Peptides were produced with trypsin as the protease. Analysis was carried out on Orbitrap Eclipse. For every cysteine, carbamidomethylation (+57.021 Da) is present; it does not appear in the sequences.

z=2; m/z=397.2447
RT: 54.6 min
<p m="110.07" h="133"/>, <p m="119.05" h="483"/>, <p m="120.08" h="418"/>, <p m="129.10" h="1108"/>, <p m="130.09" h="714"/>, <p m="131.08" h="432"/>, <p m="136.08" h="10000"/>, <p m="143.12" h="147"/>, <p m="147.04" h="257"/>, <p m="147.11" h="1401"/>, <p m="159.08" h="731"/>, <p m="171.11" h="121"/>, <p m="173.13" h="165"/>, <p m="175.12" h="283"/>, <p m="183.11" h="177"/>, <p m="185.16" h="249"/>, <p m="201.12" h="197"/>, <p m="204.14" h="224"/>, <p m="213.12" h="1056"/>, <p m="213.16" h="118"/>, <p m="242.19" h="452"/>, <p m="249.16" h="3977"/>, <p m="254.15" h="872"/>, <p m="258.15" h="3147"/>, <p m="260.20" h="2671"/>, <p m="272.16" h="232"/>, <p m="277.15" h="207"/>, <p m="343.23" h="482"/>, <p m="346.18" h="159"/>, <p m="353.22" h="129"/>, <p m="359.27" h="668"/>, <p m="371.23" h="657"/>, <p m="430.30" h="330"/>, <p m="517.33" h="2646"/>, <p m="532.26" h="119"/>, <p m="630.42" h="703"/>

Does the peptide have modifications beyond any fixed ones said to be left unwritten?
Modifications to report: none.

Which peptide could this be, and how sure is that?
YISAVLK
Match probability: 99%

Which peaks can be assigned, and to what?
147.11 y1 +K, 260.20 y2 +L, 359.27 y3 +V, 430.30 y4 +A, 517.33 y5 +S, 630.42 y6 +I, 277.15 b2 +YI, 129.10 y1-H2O, 130.09 y1-NH3, 242.19 y2-H2O, 249.16 a2, 131.08 internal SA-CO, 143.12 internal AV-CO, 159.08 internal SA, 171.11 internal AV, 173.13 internal IS-CO, 183.11 internal IS-H2O, 185.16 internal VL-CO, 201.12 internal IS, 213.16 internal VL, 254.15 internal ISA-H2O, 258.15 internal SAV, 272.16 internal ISA, 371.23 internal ISAV, 136.08 immonium Y

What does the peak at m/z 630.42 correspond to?
m/z: 630.42 | Ion: y6 | Description: the last 6 residues (ISAVLK), charge 1+